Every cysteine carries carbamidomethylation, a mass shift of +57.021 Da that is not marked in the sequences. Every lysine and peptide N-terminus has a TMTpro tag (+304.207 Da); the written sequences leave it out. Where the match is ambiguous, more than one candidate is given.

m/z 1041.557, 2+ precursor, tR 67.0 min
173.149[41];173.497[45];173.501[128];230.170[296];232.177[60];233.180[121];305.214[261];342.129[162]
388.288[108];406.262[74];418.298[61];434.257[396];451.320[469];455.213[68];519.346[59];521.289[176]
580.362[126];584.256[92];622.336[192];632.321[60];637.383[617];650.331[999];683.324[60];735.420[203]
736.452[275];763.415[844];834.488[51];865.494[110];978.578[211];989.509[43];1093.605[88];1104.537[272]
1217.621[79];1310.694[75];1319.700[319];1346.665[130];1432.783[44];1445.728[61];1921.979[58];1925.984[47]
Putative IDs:
  ESELPEDLEVGEK, probability 99%
Molecular formula: C78[13C]14H150N16[15N]4O33
Share of listed intensity explained: 85%
Bond coverage: 11 of 12
Source protein: E3 ubiquitin-protein ligase (Ubr2, D5MTH0)
Location: 211-223
Organism: Rattus norvegicus
Precursor neutral mass: 2081.099 Da
Order taken from the database: P5-E6
Explained peaks: 305.214 [tag ion]; 342.129 [internal PED]; 406.262 [a1]; 434.257 [b1]; 451.320 [y1]; 455.213 [internal LPED]; 521.289 [b2]; 580.362 [y2]; 584.256 [internal PEDLE]; 622.336 [a3]; 632.321 [b3-H2O]; 637.383 [y3]; 650.331 [b3]; 683.324 [internal PEDLEV]; 735.420 [a4]; 736.452 [y4]; 763.415 [b4]; 865.494 [y5]; 978.578 [y6]; 989.509 [b6]; 1093.605 [y7]; 1104.537 [b7]; 1217.621 [b8]; 1319.700 [y9]; 1346.665 [b9]; 1432.783 [y10]; 1445.728 [b10]

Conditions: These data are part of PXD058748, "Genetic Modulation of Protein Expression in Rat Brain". Species sampled: Rattus norvegicus. Experimental condition: material: whole brain. The digest was prepared with trypsin. Instrument: Orbitrap Fusion; fragmentation: HCD.